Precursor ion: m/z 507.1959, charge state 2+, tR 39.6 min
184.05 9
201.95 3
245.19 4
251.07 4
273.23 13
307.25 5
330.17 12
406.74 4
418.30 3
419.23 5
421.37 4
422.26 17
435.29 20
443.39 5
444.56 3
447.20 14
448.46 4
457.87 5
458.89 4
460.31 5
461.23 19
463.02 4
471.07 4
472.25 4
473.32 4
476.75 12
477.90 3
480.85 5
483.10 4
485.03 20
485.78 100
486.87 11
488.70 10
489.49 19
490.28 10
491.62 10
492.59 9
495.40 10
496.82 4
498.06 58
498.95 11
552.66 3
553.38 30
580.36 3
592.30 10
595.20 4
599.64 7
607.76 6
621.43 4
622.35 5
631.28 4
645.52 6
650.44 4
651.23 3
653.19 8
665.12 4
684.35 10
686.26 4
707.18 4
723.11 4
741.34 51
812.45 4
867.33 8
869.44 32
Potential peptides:
1. [+43.0058]-TGAGMMDC[+57.0215]K (90%)
Molecular formula: C37H64N12O15S3
Monoisotopic mass: 1012.3776 Da
Mass error: -0.4 ppm
Bond coverage: 8 of 8
Measured neutral mass: 1012.377 Da
Order not fixed by the main ion series: none
What each peak is: 498.06: parent-H2O²⁺ | 741.34: y6 | 869.44: y8 | 553.38: y4 | 435.29: y8²⁺ | 461.23: b5 | 422.26: y3 | 273.23: b3 | 330.17: b4 | 684.35: y5 | 592.30: b6 | 184.05: b2-H2O | 867.33: b8 | 307.25: y2 | 406.74: y7²⁺ | 812.45: y7 | 245.19: a3

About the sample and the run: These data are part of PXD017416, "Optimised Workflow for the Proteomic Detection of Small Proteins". The sample analysed here came from Bacillus subtilis subsp. subtilis str. 168. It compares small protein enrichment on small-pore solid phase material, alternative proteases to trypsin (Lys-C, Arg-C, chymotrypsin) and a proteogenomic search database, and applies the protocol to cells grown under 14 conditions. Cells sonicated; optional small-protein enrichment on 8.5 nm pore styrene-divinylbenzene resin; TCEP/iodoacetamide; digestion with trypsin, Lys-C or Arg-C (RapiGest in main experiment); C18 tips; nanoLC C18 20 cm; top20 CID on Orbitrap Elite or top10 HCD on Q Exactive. Sample conditions: strain: 168 trp+; material: cells; extract: Lys-C digest; method: LTQ Orbitrap Elite, CID. Peptides were generated by digestion with trypsin. Fragmentation method: CID. Low-resolution MS/MS; allow 0.5 m/z on fragment masses.